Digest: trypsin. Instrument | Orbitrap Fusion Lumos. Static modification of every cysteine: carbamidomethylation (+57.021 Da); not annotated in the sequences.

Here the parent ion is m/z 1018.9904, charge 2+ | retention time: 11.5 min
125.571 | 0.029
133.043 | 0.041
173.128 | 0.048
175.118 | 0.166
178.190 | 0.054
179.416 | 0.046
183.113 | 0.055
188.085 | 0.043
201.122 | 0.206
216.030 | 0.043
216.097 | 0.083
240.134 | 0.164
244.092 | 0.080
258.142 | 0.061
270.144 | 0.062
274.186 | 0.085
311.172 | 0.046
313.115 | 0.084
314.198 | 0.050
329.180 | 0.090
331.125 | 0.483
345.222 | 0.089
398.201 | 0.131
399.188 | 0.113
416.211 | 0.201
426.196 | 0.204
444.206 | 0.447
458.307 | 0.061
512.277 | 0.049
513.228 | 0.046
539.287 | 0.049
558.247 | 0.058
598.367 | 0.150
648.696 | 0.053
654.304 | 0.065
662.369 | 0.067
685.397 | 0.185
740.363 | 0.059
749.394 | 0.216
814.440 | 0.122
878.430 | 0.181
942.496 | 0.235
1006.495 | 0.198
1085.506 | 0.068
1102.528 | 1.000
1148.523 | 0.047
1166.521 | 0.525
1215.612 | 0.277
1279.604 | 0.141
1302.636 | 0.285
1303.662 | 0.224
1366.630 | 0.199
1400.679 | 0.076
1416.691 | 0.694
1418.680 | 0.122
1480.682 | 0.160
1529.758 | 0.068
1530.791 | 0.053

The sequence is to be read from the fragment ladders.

At charge 2+, a precursor m/z of 1018.9904 gives a neutral mass of 2035.966 Da.

With water plus a proton (19.018) as the starting point, the y ladder from the C-terminus reads:
y1 175.118: +156.100 = R
y2 274.186: +99.068 = V
y3 345.222: +71.036 = A
y4 458.307: +113.085 = L/I
y6 662.369: +204.062 = a gap, perhaps G + M(+15.99)
y7 749.394: +87.025 = S
y8 878.430: +129.036 = E
y9 1006.495: +128.065 = Q
y10 1166.521: +160.026 = C(+57.02)
y11 1279.604: +113.083 = L/I
y12 1366.630: +87.026 = S
y13 1480.682: +114.052 = N
Delta mass, final y ion to intact peptide (MH+): 556.29 = a gap (residues unknown)

Starting from a proton (1.007), the b series reads from the N-terminus:
b2 201.122: +200.115 = a gap, perhaps L/I + S, or T + V
b3 258.142: +57.020 = G
b4 329.180: +71.038 = A
b5 444.206: +115.026 = D

Between the cleavages of b 444.206 and y 1480.682, by the precursor mass: 113.09 = L/I

From these steps alone: (200.115 Da)GADLNSLCQES(204.062 Da)LAVR. L stands for leucine or isoleucine, which have the same mass.

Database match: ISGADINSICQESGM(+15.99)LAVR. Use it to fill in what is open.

Gap 200.115 -> IS (200.116)
Gap 204.062 -> GM(+15.99) (204.057)
The peptide's calculated mass is 2035.967 Da.

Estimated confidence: 0.99
Matched peaks: imm. C(cam) 133.043 | a2 173.128 | y1 175.118 | b2-H2O 183.113 | b2 201.122 | SGA internal 216.097 | b3-H2O 240.134 | GAD internal 244.092 | b3 258.142 | y2 274.186 | b4-H2O 311.172 | b4 329.180 | SGAD internal 331.125 | y3 345.222 | a5 416.211 | b5-H2O 426.196 | b5 444.206 | y4 458.307 | b6-H2O 539.287 | y6-CH4SO 598.367 | b7-NH3 654.304 | y6 662.369 | y7-CH4SO 685.397 | b8-H2O 740.363 | y7 749.394 | y8-CH4SO 814.440 | y8 878.430 | y9-CH4SO 942.496 | y9 1006.495 | y10-CH4SO 1102.528 | y10-H2O 1148.523 | y10 1166.521 | y11-CH4SO 1215.612 | y11 1279.604 | y12-CH4SO 1302.636 | y12 1366.630 | y13-CH4SO 1416.691 | y13 1480.682 | y14-CH4SO 1529.758